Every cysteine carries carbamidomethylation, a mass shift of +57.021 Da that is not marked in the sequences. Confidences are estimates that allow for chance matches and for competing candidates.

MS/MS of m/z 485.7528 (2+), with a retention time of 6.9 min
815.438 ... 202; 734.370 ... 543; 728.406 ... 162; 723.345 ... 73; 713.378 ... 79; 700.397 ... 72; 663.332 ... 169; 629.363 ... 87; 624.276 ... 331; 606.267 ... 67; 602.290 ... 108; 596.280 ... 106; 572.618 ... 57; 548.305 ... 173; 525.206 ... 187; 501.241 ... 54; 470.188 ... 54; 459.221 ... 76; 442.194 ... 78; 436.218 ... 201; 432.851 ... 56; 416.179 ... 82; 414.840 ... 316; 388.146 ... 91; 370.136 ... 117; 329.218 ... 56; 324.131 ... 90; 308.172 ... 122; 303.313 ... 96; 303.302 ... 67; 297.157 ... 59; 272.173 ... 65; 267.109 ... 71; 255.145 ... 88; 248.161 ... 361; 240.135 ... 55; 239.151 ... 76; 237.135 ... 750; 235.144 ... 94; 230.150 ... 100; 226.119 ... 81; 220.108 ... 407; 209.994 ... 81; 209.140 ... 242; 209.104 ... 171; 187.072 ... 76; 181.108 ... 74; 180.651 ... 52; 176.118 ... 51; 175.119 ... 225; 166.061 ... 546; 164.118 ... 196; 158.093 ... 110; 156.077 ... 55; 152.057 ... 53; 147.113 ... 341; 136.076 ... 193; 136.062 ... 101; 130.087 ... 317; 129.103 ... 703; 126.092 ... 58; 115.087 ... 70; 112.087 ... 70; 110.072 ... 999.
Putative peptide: VHADSNVTK, confident
Mods: none
Calculated mass: 969.4880 Da
Precursor error: +3.2 ppm
Bond coverage: 7 of 8
Species: Mus musculus
Measured neutral mass: 969.491 Da
Order not shown by the fragments: S5-N6
What each peak is:
815.438 ... 202 = ?; 734.370 ... 543 = y7; 728.406 ... 162 = ?; 723.345 ... 73 = b7; 713.378 ... 79 = ?; 700.397 ... 72 = ?; 663.332 ... 169 = y6; 629.363 ... 87 = ?; 624.276 ... 331 = b6; 606.267 ... 67 = b6-H2O; 602.290 ... 108 = ?; 596.280 ... 106 = a6; 572.618 ... 57 = ?; 548.305 ... 173 = y5; 525.206 ... 187 = ?; 501.241 ... 54 = ?; 470.188 ... 54 = ?; 459.221 ... 76 = ?; 442.194 ... 78 = ?; 436.218 ... 201 = y8++; 432.851 ... 56 = ?; 416.179 ... 82 = DSNV internal; 414.840 ... 316 = ?; 388.146 ... 91 = ADSN internal; 370.136 ... 117 = ?; 329.218 ... 56 = y3-H2O; 324.131 ... 90 = HAD internal; 308.172 ... 122 = b3; 303.313 ... 96 = ?; 303.302 ... 67 = ?; 297.157 ... 59 = ?; 272.173 ... 65 = ?; 267.109 ... 71 = ?; 255.145 ... 88 = ?; 248.161 ... 361 = y2; 240.135 ... 55 = ?; 239.151 ... 76 = ?; 237.135 ... 750 = b2; 235.144 ... 94 = ?; 230.150 ... 100 = y2-H2O; 226.119 ... 81 = ?; 220.108 ... 407 = ?; 209.994 ... 81 = ?; 209.140 ... 242 = a2; 209.104 ... 171 = HA internal; 187.072 ... 76 = AD internal; 181.108 ... 74 = HA-CO internal; 180.651 ... 52 = ?; 176.118 ... 51 = ?; 175.119 ... 225 = ?; 166.061 ... 546 = ?; 164.118 ... 196 = ?; 158.093 ... 110 = ?; 156.077 ... 55 = ?; 152.057 ... 53 = ?; 147.113 ... 341 = y1; 136.076 ... 193 = ?; 136.062 ... 101 = ?; 130.087 ... 317 = y1-NH3; 129.103 ... 703 = y1-H2O; 126.092 ... 58 = ?; 115.087 ... 70 = ?; 112.087 ... 70 = ?; 110.072 ... 999 = immonium H.

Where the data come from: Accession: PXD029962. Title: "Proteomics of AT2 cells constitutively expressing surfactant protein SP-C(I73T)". Sample: Mus musculus. Proteomic comparison of isolated lung alveolar type 2 cells from postnatal day 21 mice. Mice carry the surfactant protein C I73T knock-in mutation, with or without AT2-specific Emc3 deletion, and are compared with controls. The aim is to see how Emc3 loss changes the proteome altered by the mutation. Sample details: strain: C57BL/6J; material: isolated lung alveolar type 2 cells; genotype: Sftpc I73T knock-in with Emc3 deletion in AT2 cells (I73T/CreERT;Emc3 flox/flox). Protein cleavage by trypsin. Recorded with HCD fragmentation (instrument: Q Exactive HF).